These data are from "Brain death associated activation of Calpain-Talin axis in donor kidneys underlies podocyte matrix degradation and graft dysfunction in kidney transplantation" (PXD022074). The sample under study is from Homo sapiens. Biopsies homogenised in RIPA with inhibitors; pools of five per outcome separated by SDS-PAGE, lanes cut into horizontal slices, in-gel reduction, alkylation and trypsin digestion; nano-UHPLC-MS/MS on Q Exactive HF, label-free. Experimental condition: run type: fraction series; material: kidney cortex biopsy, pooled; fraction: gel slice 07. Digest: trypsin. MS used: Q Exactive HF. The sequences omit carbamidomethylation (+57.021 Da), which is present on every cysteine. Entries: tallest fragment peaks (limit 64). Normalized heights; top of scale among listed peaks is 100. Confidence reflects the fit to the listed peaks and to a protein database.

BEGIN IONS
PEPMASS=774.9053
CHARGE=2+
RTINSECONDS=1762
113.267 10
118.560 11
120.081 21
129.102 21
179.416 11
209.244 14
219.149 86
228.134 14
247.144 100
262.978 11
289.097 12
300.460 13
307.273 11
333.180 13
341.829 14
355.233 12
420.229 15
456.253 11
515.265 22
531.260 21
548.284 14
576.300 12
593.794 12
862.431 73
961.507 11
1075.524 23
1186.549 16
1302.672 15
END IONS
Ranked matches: {"FVVQNVSAQKDGEK": "90%"}
Chemical formula: C67H109N19O23
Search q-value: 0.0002
Stretches of unproven order: F1-V2, V3-Q4, S7-Q9, K10-D11, G12-K14
Matched peaks: y3 = 333.180, y5 = 576.300, y8 = 862.431, y9 = 961.507, y10 = 1075.524, y12 = 1302.672, b2 = 247.144, y1-H2O = 129.102, y11-NH3 = 1186.549, y11-NH3++ = 593.794, b4-H2O = 456.253, a2 = 219.149, int. VQ = 228.134, immonium F = 120.081